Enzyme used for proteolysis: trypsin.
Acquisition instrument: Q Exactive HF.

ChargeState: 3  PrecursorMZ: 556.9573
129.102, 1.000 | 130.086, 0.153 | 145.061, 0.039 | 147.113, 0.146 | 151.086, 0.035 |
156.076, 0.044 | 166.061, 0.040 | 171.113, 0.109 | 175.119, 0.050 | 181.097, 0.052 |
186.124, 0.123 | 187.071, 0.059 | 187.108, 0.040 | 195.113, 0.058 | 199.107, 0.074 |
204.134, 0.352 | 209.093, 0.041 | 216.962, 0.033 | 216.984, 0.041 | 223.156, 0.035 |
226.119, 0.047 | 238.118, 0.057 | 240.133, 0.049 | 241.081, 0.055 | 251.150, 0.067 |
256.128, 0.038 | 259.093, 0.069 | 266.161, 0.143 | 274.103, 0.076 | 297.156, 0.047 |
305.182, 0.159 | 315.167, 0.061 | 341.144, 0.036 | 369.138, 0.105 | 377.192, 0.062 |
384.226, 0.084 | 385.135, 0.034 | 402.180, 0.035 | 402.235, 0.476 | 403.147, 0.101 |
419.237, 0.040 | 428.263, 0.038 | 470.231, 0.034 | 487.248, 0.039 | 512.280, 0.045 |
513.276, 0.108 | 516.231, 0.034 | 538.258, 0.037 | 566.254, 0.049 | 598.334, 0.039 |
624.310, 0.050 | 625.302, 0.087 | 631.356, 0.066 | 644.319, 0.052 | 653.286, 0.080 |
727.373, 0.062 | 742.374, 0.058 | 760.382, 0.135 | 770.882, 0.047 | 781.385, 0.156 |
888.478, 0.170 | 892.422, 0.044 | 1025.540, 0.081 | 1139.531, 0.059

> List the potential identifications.
KSGEELHKETQPTGK, 99%

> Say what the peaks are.
147.11 [y1]; 204.13 [y2]; 305.18 [y3]; 402.24 [y4]; 760.38 [y7]; 888.48 [y8]; 1025.54 [y9]; 513.28 [y9²⁺]; 727.37 [y13²⁺]; 770.88 [y14²⁺]; 644.32 [b6]; 781.39 [b7]; 129.10 [y1-H2O]; 130.09 [y1-NH3]; 186.12 [y2-H2O]; 187.11 [y2-NH3]; 384.23 [y4-H2O]; 512.28 [y5-H2O]; 742.37 [y7-H2O]; 199.11 [b2-NH3]; 256.13 [b3-NH3]; 145.06 [internal SG]; 187.07 [internal GE]; 223.16 [internal LH-CO]; 226.12 [internal QP]; 241.08 [internal EE-H2O]; 251.15 [internal LH]; 259.09 [internal EE]; 266.16 [internal HK]; 274.10 [internal SGE]; 403.15 [internal SGEE]; 487.25 [internal KETQ]

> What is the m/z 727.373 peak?
Ion: y13²⁺. m/z: 727.373. Corresponds to the last 13 residues (GEELHKETQPTGK), charge 2+.